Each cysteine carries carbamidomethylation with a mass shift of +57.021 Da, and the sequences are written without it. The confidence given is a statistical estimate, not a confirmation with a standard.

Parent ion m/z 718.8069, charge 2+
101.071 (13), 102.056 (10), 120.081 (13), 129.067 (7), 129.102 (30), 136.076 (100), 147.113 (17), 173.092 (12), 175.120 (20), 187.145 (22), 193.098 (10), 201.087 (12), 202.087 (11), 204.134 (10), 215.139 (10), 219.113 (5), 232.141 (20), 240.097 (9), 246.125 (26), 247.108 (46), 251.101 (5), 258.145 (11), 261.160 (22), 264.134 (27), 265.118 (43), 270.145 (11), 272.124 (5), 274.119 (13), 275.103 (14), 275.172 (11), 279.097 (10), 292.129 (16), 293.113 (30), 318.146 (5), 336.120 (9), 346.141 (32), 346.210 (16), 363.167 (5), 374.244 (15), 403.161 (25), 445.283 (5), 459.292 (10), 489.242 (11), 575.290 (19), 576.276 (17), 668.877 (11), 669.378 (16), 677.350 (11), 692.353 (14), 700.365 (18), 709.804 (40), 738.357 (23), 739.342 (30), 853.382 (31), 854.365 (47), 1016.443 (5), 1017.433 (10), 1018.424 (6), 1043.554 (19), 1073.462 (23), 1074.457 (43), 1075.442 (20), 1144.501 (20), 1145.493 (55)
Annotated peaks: 136.076 is imm Y, 1145.493 is y10, 854.365 is y7, 1074.457 is y9, 709.804 is precursor-H2O++, 346.141 is b3-NH3, 739.342 is y6, 264.134 is a2, 403.161 is b4-NH3, 175.120 is y1, 232.141 is y2, 576.276 is y5, 292.129 is b2, 275.103 is b2-NH3, 101.071 is a1, 274.119 is b2-H2O, 489.242 is y4, 1017.433 is y8, 279.097 is int YD, 336.120 is int GYD, 129.067 is int AG, 251.101 is int YS, 363.167 is b3
Candidate: QYAGYDYSQQ(+0.98)GR
Estimated confidence: 0.65
Alternatives: QYAGYDYSQ(+0.98)QGR (prob. 0.30)
Protein match: Protein YIPF5 (YIPF5, Q969M3)

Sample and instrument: The material is from Homo sapiens. Sample conditions: material: cells; extract: HLA class I bound peptides (immunoprecipitation); fraction: SCX fraction 1. Precursors were fragmented using HCD.